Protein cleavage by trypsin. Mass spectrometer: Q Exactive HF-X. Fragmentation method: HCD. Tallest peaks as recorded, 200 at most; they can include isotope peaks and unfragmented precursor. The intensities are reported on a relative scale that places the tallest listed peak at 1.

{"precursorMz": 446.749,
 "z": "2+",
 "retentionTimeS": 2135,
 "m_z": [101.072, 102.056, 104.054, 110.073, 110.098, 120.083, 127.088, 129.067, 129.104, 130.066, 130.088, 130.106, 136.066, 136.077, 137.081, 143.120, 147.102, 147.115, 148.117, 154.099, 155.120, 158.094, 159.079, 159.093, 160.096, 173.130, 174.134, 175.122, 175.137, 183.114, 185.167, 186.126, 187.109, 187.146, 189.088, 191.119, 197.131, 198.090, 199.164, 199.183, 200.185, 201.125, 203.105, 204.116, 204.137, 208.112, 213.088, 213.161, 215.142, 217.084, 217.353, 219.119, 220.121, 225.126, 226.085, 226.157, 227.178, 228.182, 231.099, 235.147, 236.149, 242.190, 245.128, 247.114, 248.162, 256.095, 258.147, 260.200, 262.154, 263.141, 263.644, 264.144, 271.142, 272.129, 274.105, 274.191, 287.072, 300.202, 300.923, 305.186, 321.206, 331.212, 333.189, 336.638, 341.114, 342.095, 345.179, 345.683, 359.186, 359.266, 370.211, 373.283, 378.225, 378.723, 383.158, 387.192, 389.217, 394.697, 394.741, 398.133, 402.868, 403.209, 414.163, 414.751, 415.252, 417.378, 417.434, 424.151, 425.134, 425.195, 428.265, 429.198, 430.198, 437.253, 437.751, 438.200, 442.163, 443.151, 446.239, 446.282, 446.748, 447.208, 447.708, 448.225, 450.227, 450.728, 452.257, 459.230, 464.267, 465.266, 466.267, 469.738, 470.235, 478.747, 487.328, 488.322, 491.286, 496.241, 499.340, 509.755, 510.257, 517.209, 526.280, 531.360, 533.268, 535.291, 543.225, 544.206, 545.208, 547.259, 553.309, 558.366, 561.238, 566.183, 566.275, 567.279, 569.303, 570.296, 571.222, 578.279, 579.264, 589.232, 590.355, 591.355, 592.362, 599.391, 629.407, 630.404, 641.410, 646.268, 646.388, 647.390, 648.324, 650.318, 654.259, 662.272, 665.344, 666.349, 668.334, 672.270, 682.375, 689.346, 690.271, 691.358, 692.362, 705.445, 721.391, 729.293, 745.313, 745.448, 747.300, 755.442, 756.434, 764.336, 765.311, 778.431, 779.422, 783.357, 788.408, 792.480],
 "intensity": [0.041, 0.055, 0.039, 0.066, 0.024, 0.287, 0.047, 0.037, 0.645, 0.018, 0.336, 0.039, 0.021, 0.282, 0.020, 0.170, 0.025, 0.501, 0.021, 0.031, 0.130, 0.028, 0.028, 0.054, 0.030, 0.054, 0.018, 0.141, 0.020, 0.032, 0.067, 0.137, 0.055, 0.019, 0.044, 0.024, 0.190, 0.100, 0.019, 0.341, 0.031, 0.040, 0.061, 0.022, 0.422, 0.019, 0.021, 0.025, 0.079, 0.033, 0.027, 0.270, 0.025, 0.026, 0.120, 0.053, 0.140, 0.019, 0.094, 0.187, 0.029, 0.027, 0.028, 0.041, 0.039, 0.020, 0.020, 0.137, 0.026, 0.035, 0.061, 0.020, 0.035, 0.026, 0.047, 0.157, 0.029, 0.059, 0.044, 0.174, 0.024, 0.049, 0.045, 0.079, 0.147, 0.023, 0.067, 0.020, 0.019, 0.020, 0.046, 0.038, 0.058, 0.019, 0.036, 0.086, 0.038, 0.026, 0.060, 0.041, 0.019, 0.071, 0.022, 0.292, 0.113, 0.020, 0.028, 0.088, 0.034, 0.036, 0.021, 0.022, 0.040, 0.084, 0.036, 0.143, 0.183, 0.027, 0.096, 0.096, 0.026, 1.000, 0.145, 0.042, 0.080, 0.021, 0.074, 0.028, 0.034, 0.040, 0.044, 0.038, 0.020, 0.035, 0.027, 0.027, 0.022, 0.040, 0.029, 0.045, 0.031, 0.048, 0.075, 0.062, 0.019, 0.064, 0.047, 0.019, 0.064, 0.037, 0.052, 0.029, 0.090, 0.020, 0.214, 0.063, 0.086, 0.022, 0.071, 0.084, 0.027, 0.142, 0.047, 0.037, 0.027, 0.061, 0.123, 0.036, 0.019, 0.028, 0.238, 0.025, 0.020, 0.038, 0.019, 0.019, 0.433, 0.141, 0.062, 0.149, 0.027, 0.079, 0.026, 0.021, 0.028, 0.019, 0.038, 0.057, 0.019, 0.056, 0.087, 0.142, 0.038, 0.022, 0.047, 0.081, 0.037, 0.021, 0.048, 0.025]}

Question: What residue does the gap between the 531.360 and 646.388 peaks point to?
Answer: Here the gap is 115.028, a match for aspartate (D) with its residue mass of 115.027.

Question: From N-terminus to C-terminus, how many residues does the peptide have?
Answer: 8 residues in total.

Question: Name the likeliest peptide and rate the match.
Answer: M[Oxidation]VDSALIK 99%

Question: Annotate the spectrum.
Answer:
y1-H2O	129.104
y1	147.115
y1-NH3	130.088
precursor-CH4SO++	414.751
a2	219.119
y6	646.388
y2	260.200
precursor-CH4SO++ isotope	415.252
b6-CH4SO	569.303
y5	531.360
y7	745.448
b2	247.114
y1-H2O isotope	130.106
M immonium	104.054
y3	373.283
b2-CH4SO	183.114
y2-H2O	242.190
precursor++	446.748
y6 isotope	647.390
a2 isotope	220.121
y1 isotope	148.117
Looks chimeric with: LLVYNNR [z=2] - y1 175.122, b2 227.178, y3 403.209, y4 566.275, y5 665.344, y6 778.431